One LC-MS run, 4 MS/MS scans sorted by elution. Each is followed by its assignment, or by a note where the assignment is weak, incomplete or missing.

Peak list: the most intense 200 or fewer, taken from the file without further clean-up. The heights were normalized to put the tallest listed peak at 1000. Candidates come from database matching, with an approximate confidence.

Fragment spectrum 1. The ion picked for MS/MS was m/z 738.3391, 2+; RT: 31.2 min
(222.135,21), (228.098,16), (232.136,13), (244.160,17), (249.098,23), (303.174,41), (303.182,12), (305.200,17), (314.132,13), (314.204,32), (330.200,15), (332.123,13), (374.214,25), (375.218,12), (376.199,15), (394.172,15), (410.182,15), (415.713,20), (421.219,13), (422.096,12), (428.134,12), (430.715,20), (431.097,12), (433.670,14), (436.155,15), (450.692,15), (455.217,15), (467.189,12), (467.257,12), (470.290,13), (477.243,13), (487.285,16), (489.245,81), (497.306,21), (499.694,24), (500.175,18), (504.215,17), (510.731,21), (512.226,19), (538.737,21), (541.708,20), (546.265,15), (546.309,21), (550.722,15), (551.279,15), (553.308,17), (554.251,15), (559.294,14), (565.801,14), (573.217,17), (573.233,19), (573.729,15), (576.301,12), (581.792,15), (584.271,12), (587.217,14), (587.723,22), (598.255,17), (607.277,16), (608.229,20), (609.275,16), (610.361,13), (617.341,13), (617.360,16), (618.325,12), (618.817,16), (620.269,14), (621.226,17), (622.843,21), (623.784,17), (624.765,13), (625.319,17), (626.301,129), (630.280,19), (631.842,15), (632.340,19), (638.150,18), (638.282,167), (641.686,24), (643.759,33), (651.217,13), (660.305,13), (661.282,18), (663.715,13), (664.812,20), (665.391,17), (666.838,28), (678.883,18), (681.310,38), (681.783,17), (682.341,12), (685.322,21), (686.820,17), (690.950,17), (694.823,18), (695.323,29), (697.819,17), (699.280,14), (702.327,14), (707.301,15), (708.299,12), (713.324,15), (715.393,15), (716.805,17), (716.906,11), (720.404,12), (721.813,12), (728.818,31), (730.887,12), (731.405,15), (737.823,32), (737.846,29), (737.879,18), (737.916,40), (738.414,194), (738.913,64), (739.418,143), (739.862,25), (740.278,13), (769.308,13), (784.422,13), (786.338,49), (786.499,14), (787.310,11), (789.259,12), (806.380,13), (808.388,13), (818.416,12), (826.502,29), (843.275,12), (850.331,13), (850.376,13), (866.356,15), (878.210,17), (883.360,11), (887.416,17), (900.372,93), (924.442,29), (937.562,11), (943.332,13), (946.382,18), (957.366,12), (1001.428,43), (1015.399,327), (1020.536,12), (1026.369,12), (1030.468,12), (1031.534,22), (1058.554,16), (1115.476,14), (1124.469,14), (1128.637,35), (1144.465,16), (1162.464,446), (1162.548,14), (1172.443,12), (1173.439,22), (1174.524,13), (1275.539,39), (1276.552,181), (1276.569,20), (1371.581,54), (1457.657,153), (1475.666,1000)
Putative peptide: not identified

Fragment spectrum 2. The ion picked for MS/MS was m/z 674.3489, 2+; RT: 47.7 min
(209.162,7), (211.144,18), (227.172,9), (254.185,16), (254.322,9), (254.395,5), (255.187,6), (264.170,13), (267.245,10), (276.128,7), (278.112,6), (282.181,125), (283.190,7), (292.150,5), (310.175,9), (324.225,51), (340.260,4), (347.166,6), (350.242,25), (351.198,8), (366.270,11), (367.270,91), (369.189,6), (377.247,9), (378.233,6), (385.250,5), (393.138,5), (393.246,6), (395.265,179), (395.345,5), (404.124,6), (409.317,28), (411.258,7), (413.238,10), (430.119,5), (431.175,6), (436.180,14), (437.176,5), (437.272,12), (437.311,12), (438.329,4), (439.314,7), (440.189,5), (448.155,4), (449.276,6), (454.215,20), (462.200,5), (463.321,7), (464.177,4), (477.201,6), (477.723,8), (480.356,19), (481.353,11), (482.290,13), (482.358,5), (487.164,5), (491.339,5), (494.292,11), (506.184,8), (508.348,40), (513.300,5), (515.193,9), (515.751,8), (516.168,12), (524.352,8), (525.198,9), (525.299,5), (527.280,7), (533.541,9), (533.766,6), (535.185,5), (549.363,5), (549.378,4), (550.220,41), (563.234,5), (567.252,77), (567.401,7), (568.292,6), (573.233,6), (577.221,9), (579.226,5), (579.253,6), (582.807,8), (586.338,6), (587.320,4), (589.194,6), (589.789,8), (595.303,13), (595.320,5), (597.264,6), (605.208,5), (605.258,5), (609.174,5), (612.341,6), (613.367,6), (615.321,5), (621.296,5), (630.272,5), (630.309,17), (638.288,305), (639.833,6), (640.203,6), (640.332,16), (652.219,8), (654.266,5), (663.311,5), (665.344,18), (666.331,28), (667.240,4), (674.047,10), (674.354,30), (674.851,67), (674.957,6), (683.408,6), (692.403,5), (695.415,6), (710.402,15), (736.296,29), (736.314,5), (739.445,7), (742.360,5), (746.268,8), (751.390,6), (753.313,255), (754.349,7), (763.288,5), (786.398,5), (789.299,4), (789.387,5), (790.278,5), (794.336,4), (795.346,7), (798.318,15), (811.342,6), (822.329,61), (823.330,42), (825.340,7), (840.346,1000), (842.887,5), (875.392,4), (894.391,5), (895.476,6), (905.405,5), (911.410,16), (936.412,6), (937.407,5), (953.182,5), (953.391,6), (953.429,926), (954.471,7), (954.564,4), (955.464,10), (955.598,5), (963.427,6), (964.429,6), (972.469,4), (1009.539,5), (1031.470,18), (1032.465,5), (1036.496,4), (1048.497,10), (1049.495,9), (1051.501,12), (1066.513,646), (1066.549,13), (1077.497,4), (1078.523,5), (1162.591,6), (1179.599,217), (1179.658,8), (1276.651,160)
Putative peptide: APLVTVENRSDF
Estimated confidence: moderate, 80%
Other candidates: none
Annotated peaks:
- a3+, 254.19
- a3+ 13C, 255.19
- b3-H2O+, 264.17
- b3+, 282.18
- internal-PLVT, 411.26
- y9++, 533.77
- b11-H2O++, 582.81
- y11-NH3++, 630.31
- y5+, 638.29
- precursor-H2O++, 665.34
- b7+, 710.40
- y9-H2O+, 1048.50
- y9-H2O+ 13C, 1049.50
- y9+, 1066.51
- y10+, 1179.60
- y11+, 1276.65

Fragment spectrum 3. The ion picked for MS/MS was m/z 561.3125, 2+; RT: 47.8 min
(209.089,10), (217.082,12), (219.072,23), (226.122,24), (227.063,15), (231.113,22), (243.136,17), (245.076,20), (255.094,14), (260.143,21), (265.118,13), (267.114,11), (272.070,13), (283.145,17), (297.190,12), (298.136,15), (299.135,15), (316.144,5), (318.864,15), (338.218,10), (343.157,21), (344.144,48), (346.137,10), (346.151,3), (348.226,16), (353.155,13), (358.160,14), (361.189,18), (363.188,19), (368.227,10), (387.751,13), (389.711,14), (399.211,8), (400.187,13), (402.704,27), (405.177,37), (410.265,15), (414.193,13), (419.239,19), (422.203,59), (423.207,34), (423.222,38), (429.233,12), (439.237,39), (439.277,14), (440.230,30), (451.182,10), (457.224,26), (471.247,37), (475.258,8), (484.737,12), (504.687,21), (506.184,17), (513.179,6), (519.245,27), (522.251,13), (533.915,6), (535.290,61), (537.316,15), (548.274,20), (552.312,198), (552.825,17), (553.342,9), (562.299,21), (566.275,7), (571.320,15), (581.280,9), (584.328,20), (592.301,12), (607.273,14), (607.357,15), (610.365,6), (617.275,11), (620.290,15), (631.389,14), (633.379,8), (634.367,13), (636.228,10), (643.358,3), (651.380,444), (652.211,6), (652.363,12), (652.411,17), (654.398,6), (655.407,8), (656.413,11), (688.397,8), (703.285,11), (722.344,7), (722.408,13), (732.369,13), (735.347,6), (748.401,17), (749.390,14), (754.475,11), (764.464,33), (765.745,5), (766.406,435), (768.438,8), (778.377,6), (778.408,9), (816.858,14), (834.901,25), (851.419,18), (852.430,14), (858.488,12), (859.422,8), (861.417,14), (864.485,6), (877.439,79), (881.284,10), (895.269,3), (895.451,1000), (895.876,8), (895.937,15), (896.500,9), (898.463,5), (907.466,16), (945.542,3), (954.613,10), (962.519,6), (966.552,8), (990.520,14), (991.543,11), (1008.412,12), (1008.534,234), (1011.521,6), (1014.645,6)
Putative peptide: LDEIIVTYR
Estimated confidence: low, 60%
Other candidates: none
Annotated peaks:
- b3+, 358.16
- y3-NH3+, 422.20
- y3-NH3+ 13C, 423.21
- b4+, 471.25
- precursor-H2O++, 552.31
- b5+, 584.33
- y5+, 651.38
- y6+, 764.46
- y8-H2O+, 990.52
- y8+, 1008.53

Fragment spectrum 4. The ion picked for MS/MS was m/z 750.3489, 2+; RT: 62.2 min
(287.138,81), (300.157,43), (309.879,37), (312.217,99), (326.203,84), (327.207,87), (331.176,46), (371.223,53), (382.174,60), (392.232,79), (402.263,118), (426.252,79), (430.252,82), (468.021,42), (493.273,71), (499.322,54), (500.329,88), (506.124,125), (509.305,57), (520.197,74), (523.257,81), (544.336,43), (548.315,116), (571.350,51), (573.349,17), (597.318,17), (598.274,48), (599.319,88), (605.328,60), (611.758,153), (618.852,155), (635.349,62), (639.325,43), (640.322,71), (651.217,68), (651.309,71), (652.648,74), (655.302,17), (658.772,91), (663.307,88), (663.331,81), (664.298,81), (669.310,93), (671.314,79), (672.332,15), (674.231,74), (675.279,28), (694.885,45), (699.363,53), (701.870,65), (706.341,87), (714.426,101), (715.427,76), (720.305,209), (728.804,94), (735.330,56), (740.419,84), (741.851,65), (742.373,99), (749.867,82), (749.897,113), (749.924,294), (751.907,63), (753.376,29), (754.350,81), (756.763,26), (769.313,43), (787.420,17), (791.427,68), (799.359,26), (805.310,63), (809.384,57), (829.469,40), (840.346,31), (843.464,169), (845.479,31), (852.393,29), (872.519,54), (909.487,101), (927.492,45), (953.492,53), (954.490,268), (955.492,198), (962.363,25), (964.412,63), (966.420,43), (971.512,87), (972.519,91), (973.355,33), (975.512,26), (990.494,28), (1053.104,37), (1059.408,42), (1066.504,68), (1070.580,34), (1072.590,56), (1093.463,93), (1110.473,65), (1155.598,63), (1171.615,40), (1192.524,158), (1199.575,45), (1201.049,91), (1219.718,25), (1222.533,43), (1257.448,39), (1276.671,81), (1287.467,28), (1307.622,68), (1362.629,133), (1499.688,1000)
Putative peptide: HGIVEDWDLMER
Estimated confidence: high, 85%
Other candidates: none
Annotated peaks:
- y2-NH3+, 287.14
- b6+, 651.31
- y5+, 663.31
- y7+, 964.41
- y8+, 1093.46
- y9+, 1192.52
- y11+, 1362.63
- precursor+, 1499.69

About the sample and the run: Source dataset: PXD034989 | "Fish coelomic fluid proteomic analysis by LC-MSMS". The digest was prepared with trypsin. The instrument in this experiment was timsTOF Pro.